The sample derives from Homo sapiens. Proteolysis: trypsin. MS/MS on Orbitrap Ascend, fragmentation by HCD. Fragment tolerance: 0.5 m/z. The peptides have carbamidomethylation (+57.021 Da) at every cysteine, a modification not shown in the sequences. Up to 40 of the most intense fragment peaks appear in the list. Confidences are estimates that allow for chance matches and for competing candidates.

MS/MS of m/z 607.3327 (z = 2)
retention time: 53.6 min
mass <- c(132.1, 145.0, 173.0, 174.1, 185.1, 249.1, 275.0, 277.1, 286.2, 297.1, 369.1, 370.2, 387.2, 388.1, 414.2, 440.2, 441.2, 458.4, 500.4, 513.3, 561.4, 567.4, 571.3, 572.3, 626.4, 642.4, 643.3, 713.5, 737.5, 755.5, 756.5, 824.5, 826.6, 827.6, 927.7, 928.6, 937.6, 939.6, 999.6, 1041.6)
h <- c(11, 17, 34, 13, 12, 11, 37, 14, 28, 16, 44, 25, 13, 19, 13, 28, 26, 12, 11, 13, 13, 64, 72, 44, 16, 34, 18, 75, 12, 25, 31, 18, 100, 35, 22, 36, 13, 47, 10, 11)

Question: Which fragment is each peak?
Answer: 185.1 y1; 275.0 b2; 388.1 b3; 414.2 y3; 513.3 y4; 571.3 b5-NH3; 626.4 y5; 713.5 y6; 826.6 y7; 827.6 y7 iso1; 939.6 y8

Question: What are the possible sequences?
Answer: NCIISLVTQR(+10)
Certainty: very strong, 99%

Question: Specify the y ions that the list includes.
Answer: y1, y3, y4, y5, y6, y7 and y8.

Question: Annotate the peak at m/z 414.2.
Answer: The ion y3 accounts for m/z 414.2: the last 3 residues (TQR), charge 1+.

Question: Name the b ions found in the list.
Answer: b2 and b3.